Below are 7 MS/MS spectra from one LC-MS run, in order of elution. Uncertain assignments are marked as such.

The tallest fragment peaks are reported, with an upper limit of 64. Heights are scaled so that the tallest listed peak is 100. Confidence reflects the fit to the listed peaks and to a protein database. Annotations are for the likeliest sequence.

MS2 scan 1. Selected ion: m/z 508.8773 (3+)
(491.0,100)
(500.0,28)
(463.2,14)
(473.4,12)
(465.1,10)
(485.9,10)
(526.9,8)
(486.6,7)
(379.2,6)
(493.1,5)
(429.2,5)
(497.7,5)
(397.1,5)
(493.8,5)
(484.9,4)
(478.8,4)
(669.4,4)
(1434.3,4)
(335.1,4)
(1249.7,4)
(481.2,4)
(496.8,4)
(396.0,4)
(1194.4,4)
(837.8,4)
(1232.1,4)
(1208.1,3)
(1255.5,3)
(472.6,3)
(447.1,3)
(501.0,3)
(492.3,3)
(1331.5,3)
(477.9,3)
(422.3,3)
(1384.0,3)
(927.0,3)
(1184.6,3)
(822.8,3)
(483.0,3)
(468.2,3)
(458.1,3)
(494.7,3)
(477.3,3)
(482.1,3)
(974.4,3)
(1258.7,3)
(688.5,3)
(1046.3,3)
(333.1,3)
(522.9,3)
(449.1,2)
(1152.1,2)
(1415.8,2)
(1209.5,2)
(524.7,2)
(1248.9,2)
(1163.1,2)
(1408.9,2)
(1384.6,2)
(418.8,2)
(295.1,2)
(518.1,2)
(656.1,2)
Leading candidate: no confident match
Observed mass: 1523.610 Da

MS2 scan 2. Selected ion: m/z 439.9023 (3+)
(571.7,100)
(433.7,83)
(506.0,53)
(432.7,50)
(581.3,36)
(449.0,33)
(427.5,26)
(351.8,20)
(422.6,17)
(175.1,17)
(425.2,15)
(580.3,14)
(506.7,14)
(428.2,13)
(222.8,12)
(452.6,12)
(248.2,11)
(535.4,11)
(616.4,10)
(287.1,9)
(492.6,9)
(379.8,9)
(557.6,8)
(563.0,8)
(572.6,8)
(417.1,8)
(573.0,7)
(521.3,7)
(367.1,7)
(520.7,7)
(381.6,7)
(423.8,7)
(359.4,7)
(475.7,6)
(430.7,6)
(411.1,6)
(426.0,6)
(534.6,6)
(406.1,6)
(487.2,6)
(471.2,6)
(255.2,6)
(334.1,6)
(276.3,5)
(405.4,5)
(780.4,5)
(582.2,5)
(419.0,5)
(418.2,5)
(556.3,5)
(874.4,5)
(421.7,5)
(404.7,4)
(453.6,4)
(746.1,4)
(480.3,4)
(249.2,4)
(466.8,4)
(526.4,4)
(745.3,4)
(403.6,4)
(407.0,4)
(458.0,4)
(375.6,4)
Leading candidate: none found
Observed mass: 1316.685 Da

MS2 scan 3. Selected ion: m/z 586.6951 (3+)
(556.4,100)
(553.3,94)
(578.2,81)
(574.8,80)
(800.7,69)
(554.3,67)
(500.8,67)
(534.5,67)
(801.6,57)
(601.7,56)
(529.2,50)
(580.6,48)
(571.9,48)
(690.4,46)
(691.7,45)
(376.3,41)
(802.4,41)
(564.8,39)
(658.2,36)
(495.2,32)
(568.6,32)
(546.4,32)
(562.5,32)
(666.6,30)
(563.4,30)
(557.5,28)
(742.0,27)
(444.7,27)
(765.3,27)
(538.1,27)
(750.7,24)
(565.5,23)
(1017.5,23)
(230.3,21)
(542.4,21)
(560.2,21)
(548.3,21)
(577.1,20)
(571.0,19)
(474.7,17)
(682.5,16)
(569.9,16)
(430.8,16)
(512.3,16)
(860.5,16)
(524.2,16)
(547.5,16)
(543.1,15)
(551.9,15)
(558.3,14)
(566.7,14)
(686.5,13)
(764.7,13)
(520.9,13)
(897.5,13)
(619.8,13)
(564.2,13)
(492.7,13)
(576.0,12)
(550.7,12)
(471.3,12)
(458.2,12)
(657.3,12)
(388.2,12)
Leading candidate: unknown
Observed mass: 1757.063 Da

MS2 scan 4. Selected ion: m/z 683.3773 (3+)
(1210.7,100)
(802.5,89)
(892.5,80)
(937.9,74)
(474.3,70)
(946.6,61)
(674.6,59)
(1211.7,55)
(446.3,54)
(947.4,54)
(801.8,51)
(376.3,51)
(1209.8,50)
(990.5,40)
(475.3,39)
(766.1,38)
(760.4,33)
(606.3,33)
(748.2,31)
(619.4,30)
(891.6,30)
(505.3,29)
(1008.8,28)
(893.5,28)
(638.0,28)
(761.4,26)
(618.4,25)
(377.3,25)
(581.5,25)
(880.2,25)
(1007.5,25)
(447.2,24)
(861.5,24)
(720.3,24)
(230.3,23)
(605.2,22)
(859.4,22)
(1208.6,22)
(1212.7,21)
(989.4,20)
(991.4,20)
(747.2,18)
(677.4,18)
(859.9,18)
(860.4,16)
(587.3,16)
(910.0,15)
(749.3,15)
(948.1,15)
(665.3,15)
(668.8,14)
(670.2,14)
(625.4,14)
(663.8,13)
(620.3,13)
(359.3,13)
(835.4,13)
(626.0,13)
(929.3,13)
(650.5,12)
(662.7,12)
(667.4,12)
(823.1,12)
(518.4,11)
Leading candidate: unidentified
Observed mass: 2047.110 Da

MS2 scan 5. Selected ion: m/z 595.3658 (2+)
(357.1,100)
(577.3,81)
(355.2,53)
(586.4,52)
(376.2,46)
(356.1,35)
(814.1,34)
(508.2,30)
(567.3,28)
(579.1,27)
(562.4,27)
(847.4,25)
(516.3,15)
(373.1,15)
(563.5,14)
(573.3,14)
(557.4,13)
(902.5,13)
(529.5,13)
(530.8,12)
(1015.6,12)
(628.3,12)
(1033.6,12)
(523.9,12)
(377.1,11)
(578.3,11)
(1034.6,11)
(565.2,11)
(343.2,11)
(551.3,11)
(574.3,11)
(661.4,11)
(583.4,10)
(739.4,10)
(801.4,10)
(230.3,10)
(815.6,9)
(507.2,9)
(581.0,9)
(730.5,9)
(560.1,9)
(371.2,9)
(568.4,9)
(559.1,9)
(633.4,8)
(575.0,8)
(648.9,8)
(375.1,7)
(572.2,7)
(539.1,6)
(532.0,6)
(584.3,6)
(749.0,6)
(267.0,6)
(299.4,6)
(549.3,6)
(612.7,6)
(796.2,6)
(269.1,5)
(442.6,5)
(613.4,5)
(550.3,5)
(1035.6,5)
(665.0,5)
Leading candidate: unidentified
Observed mass: 1188.717 Da

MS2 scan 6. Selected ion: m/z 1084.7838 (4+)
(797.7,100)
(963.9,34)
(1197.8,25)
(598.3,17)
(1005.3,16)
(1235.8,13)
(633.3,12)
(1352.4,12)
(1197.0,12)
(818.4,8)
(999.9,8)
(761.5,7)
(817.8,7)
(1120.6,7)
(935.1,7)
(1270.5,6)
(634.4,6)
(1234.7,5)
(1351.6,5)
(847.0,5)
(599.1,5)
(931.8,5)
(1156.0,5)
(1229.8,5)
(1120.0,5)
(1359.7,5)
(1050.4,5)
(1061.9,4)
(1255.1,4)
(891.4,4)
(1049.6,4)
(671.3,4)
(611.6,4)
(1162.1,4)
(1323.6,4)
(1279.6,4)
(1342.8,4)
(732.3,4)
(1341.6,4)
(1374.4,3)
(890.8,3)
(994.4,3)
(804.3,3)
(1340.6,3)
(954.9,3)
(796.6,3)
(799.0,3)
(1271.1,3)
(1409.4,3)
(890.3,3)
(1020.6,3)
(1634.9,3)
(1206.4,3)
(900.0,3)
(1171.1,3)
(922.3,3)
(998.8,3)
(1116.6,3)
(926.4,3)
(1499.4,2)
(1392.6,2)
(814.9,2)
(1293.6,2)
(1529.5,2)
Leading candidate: unknown
Observed mass: 4335.106 Da

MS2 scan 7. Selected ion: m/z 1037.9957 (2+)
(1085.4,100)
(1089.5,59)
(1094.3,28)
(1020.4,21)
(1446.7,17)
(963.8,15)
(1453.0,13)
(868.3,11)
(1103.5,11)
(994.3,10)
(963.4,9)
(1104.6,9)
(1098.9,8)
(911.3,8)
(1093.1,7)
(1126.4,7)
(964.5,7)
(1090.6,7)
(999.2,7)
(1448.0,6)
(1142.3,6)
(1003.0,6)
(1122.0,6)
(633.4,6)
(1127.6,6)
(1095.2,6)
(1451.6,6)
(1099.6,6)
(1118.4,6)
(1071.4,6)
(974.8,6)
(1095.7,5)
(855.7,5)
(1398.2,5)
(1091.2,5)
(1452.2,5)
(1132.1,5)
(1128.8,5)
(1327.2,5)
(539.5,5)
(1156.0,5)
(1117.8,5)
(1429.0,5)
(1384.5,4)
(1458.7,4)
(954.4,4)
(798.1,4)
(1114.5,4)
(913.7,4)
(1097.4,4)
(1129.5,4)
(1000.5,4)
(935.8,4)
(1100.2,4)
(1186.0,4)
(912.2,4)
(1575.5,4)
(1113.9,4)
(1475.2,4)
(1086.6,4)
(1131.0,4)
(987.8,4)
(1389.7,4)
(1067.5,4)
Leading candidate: unidentified
Observed mass: 2073.977 Da

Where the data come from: Taxonomy: Mus musculus. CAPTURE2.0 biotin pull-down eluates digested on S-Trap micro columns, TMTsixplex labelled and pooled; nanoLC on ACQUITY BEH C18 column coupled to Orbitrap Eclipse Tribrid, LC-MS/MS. Conditions of this sample: strain: embryonic stem cells; material: cells; extract: CAPTURE2.0 biotin pull-down (biotinylated dCas9 with MIR-targeting sgRNAs). Protease used: trypsin. The peptide ions were fragmented by CID; the mass spectrometer was Orbitrap Eclipse. The fragment scans are low resolution (about ±0.5 m/z).